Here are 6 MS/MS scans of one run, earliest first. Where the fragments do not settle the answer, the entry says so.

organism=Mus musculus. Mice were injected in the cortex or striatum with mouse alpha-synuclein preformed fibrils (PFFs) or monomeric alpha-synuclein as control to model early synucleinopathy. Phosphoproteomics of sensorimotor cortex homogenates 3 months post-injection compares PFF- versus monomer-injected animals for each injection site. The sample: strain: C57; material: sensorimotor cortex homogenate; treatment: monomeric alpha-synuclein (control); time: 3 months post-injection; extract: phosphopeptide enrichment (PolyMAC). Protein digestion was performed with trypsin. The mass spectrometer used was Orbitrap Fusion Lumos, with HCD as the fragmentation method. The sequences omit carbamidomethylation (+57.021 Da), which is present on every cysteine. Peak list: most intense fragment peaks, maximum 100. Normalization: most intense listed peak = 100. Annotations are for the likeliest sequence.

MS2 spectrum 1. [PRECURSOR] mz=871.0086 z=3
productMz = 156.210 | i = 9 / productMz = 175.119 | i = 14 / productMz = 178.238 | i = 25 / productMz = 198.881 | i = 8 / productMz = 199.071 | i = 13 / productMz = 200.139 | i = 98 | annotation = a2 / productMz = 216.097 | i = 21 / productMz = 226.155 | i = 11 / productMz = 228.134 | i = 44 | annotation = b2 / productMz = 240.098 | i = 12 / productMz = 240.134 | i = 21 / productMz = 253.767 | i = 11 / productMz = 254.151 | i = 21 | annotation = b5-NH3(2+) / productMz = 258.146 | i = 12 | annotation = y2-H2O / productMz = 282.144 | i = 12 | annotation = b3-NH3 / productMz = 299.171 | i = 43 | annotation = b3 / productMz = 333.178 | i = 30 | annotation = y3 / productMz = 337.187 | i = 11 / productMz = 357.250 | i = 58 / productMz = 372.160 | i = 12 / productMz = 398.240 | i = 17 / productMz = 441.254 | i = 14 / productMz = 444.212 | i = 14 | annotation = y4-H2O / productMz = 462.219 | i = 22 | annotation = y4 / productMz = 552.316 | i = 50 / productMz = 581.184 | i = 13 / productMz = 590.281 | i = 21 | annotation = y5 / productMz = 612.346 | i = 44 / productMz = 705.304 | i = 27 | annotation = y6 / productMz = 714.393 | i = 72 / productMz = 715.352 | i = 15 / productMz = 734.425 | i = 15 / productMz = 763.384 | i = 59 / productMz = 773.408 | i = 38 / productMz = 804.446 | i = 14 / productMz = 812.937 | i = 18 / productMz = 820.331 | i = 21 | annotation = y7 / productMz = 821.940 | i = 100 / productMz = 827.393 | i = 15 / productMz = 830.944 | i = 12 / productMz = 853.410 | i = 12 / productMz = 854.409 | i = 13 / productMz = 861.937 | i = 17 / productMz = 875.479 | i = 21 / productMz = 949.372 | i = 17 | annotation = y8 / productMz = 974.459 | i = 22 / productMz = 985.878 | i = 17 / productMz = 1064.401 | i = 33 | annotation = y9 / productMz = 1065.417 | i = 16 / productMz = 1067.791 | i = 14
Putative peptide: NLAKPGVT[+79.9663]S[+79.9663]TSDSEDEDDQEGEK
Confidence: less likely, 15%
Competing matches: NLAKPGVTS[+79.9663]TSDS[+79.9663]EDEDDQEGEK (less likely, 10%); NLAKPGVT[+79.9663]STSDS[+79.9663]EDEDDQEGEK (less likely, 10%); NLAKPGVTS[+79.9663]TS[+79.9663]DSEDEDDQEGEK (less likely, 10%)
The fragments leave the site open.
Precursor neutral mass: 2610.004 Da

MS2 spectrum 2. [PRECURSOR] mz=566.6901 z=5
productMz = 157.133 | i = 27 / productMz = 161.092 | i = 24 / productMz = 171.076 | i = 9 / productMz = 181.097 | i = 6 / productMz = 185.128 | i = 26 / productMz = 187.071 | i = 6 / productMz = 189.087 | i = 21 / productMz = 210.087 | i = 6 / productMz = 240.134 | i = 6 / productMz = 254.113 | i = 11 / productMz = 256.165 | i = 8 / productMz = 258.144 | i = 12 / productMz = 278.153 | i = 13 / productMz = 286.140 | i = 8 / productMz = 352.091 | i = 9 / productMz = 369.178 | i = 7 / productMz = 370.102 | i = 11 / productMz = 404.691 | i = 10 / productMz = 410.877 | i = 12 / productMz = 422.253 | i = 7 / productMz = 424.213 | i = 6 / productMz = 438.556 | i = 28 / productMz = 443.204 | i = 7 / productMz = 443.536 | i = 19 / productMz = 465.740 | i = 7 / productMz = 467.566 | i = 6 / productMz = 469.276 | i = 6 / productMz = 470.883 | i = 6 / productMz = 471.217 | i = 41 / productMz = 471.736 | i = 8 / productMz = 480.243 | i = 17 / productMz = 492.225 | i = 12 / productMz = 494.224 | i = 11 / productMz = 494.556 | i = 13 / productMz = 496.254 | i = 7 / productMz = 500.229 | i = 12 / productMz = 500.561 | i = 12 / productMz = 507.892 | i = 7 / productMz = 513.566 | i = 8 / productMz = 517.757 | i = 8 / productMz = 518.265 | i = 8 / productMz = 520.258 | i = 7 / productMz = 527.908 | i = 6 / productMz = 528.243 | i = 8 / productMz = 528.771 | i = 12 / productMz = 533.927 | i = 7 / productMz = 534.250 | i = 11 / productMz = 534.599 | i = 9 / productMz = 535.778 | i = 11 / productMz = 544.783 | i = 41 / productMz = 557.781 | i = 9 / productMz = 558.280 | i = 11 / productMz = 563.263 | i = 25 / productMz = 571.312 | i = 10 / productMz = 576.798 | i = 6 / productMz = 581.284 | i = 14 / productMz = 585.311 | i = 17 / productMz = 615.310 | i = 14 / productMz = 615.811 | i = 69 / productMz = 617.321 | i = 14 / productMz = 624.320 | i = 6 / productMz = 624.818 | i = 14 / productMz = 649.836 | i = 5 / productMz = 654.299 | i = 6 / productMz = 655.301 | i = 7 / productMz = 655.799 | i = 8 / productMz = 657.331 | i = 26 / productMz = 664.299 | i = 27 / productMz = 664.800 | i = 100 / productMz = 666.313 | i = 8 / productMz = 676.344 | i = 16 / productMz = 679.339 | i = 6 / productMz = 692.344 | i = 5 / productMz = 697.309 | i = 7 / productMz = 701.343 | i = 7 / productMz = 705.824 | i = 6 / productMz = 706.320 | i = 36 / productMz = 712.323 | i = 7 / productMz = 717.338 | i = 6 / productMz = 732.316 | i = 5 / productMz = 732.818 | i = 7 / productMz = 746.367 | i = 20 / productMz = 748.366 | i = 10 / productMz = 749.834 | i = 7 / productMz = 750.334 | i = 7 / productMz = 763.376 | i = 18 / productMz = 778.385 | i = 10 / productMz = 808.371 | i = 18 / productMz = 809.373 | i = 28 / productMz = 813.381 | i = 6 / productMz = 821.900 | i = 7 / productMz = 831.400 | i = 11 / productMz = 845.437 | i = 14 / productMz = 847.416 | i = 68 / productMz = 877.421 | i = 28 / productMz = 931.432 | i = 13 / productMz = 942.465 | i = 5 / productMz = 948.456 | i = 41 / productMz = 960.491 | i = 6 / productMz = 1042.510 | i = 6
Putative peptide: no peptide assigned
Precursor neutral mass: 2828.414 Da

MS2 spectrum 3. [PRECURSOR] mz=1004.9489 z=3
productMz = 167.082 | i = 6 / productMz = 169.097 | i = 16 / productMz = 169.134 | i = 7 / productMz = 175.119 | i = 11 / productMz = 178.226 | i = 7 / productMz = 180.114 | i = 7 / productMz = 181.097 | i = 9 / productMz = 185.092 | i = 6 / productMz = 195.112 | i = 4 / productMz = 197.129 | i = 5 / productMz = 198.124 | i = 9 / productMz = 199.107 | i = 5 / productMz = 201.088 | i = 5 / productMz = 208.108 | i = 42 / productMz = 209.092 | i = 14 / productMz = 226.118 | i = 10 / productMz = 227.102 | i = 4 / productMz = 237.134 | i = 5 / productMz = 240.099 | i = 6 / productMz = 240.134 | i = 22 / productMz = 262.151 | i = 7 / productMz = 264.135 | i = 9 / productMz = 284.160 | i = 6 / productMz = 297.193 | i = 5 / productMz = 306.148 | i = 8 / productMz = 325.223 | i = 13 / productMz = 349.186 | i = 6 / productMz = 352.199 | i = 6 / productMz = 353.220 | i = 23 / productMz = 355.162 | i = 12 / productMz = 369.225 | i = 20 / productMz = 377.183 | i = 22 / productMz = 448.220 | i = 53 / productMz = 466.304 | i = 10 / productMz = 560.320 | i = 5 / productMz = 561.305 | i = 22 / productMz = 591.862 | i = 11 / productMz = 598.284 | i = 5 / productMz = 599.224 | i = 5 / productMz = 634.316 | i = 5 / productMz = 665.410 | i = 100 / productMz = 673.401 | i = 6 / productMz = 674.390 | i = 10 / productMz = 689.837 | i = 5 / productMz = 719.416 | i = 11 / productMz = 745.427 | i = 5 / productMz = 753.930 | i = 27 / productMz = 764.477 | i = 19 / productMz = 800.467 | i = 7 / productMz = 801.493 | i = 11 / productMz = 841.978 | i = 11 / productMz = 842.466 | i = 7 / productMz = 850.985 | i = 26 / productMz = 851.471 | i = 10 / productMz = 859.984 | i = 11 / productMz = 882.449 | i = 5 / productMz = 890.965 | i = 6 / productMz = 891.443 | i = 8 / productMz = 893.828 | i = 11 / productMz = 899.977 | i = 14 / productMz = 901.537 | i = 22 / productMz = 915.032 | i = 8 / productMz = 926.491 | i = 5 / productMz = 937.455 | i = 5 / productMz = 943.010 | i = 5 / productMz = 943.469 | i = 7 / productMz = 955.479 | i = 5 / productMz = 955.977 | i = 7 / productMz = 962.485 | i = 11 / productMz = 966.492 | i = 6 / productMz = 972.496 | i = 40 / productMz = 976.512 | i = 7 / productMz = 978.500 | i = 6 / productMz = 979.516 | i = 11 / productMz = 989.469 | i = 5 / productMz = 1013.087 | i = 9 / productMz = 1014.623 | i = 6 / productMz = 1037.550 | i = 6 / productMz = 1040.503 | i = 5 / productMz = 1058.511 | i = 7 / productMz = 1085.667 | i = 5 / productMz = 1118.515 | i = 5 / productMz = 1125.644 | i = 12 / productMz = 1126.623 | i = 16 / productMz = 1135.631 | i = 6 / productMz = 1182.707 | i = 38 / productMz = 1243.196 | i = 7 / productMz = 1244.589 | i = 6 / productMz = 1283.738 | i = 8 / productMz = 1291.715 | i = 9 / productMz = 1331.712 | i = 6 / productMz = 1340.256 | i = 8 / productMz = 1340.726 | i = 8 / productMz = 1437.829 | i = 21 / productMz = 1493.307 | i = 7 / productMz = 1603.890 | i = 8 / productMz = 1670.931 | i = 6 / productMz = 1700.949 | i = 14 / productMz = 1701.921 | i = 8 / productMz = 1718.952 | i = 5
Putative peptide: unknown
Precursor neutral mass: 3011.825 Da

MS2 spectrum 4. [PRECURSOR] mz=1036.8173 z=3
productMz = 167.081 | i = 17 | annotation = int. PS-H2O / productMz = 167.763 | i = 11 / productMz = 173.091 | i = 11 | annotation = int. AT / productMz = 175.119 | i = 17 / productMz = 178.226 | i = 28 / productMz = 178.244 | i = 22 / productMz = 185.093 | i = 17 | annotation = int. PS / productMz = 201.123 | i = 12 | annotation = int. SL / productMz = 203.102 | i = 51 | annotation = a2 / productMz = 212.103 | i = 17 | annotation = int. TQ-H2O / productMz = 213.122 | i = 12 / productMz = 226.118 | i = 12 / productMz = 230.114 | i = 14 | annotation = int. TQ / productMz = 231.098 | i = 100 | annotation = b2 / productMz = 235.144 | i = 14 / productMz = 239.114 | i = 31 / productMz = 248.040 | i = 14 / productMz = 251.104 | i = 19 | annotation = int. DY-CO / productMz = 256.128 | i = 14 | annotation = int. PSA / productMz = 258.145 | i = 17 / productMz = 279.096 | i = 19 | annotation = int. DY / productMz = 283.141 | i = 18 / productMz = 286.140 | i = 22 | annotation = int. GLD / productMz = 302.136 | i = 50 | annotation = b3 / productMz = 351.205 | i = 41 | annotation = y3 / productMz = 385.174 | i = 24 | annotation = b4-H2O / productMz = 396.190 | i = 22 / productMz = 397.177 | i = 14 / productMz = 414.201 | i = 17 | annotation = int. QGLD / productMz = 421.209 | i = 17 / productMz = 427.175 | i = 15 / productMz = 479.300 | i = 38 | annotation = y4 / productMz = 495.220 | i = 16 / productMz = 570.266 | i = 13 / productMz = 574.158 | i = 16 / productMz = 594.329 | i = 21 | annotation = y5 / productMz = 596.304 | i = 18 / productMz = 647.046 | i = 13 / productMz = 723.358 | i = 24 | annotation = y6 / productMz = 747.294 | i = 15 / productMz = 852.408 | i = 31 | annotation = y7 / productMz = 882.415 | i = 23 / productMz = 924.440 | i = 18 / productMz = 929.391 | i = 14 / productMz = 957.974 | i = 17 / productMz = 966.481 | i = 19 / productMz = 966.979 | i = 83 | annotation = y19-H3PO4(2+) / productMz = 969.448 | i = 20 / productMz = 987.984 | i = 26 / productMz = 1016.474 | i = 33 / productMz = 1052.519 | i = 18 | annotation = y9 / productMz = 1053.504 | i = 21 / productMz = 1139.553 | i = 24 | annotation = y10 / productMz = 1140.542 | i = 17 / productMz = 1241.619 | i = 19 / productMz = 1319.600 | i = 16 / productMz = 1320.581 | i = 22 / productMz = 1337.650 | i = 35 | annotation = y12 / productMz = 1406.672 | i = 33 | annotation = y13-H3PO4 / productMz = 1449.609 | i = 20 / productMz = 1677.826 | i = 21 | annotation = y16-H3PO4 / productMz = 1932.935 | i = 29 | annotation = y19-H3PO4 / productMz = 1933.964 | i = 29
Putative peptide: TEATQGLDYVPSAGTIS[+79.9663]PTSSLEEDKGFK
Confidence: highly likely, 85%
Mods: phosphorylation on S17; Theoretical neutral mass: 3107.4224 Da; Precursor neutral mass: 3107.430 Da; Stretches of unproven order: T1-E2, T4-S17, P18-T19, S21-L22, G27-K29

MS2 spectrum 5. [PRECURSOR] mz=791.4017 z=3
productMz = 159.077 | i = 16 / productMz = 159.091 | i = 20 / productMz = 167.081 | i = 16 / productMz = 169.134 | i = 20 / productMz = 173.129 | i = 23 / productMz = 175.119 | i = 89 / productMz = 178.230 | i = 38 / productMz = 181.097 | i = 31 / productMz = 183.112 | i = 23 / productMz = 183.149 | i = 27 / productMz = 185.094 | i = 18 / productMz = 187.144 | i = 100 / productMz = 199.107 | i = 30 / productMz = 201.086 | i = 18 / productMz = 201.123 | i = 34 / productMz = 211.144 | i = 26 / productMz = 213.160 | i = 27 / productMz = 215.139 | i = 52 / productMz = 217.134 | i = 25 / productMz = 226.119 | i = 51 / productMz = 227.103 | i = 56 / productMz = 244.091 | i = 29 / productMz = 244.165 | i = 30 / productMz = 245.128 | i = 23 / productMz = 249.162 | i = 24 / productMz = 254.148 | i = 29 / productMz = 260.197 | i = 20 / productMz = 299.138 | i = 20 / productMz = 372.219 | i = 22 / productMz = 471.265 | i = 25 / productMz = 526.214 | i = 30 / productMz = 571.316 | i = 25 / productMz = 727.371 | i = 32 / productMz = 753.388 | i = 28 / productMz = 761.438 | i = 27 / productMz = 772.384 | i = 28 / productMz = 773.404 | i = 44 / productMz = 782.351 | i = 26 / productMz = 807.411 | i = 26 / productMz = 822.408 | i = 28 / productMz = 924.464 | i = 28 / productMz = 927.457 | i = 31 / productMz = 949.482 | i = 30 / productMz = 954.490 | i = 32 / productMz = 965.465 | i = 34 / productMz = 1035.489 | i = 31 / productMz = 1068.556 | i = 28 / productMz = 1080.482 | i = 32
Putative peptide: no peptide assigned
Precursor neutral mass: 2371.183 Da

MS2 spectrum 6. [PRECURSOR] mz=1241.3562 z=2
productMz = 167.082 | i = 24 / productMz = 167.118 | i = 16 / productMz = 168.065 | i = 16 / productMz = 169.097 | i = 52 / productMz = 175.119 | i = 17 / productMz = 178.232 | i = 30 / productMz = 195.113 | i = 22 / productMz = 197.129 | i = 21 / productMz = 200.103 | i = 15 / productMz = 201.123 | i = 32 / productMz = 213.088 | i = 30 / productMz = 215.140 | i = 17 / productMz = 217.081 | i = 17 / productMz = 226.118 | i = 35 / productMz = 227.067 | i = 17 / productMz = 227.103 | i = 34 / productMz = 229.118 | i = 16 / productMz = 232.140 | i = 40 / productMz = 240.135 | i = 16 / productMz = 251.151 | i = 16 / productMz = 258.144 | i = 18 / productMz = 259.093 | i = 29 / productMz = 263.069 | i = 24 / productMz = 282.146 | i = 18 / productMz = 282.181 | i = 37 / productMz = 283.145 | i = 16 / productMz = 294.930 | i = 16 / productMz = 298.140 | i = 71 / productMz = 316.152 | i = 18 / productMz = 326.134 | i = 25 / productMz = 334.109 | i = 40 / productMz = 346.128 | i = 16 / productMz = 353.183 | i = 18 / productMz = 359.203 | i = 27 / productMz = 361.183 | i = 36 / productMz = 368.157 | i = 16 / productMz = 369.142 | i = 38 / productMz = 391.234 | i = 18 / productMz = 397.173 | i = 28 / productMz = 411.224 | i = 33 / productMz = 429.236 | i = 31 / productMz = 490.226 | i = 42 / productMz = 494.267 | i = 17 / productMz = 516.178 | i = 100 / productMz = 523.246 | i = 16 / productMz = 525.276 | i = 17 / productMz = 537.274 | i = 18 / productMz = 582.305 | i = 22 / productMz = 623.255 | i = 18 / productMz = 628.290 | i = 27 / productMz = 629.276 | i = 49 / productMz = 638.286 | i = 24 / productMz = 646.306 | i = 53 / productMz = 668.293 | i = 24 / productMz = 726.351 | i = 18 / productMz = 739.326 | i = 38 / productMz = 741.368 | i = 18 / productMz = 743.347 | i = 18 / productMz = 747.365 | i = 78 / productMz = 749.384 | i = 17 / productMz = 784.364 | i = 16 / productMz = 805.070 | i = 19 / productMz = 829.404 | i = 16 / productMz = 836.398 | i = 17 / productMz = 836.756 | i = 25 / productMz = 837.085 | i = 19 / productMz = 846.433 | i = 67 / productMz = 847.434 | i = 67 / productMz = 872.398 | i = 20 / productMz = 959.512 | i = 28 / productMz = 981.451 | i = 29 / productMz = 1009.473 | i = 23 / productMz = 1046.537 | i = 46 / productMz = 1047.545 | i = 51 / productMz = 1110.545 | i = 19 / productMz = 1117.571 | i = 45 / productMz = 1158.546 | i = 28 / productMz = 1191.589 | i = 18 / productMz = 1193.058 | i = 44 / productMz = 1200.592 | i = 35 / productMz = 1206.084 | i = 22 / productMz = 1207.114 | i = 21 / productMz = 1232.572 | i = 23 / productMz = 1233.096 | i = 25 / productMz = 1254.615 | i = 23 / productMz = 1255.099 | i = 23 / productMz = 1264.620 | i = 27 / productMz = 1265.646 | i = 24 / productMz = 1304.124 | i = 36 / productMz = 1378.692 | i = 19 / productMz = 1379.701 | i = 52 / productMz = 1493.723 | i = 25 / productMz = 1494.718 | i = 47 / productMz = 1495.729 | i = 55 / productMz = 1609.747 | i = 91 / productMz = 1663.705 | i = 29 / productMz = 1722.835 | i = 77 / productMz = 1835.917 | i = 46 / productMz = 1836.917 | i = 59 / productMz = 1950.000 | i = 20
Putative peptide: no confident match
Precursor neutral mass: 2480.698 Da
A peptide near this m/z would explain some peaks: QAADM[+15.9949]ILLDDNFASIVTGVEEGR, 2+, precursor 1240.61. Ions: 175.119 y1, 200.103 b2, 232.140 y2, 361.183 y3, 490.226 y4, 747.365 y7, 846.433 y8, 959.512 y9, 1378.692 y13, 1493.723 y14